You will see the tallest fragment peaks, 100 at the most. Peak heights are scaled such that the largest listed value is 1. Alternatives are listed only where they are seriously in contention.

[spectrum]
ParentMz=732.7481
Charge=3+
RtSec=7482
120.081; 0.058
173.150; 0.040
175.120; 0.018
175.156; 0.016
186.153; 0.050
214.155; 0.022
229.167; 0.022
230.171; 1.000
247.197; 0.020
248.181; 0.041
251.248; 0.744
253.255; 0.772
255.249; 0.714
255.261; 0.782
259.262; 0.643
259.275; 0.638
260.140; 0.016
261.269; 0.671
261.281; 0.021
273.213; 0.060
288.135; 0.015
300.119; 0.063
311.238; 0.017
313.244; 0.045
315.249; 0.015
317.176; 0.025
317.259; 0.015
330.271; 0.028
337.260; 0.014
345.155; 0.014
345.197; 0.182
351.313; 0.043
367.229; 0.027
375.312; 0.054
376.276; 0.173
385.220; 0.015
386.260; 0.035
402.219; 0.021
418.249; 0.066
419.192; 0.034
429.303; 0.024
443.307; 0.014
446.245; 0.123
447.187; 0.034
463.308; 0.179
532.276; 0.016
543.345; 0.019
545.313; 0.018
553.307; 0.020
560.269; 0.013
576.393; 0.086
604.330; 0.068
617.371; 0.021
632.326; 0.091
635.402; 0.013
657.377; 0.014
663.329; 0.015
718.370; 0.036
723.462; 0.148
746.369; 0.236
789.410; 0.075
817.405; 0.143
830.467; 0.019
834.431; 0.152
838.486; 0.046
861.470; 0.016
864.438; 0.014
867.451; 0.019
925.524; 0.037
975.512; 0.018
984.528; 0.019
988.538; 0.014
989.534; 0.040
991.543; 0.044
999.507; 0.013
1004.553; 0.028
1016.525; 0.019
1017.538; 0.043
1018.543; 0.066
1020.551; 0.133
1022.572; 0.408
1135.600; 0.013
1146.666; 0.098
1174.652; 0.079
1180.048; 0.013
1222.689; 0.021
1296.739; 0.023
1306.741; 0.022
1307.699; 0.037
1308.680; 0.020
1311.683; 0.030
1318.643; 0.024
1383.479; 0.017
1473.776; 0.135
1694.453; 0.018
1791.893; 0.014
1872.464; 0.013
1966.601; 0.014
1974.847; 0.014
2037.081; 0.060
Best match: [TMT6plex]-DTWNAK[TMT6plex]PSDFLSK[TMT6plex]
Match confidence: high
PTMs: a TMT 6/10/11-plex tag on the N-terminus, a TMT 6/10/11-plex tag on K6 and a TMT 6/10/11-plex tag on K13; Formula: C92[13C]12H161N20[15N]3O28; Theoretical neutral mass: 2195.2195 Da; Matched intensity: 33%; Bonds covered: 12 of 12; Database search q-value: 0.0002; Residues whose order the peaks leave open: none
Fragment assignments:
* 120.08 = imm. F
* 230.17 = whole tag
* 300.12 = internal-PSD
* 345.20 = b1
* 376.28 = y1
* 418.25 = a2
* 446.25 = b2
* 447.19 = internal-PSDF
* 463.31 = y2
* 543.35 = internal-NAK[TMT6plex]
* 560.27 = internal-PSDFL
* 576.39 = y3
* 604.33 = a3
* 632.33 = b3
* 657.38 = internal-K[TMT6plex]PSD
* 718.37 = a4
* 723.46 = y4
* 746.37 = b4
* 789.41 = a5
* 817.41 = b5
* 838.49 = y5
* 925.52 = y6
* 1022.57 = y7
* 1473.78 = b9

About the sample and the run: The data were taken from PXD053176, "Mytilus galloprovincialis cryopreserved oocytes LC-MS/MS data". Sample origin: Mytilus galloprovincialis. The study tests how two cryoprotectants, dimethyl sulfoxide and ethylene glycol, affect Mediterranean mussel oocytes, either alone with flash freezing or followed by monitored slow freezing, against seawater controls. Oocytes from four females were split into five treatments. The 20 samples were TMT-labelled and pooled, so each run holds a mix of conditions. Protein cleavage by trypsin. The instrument in this experiment was LTQ Orbitrap Elite.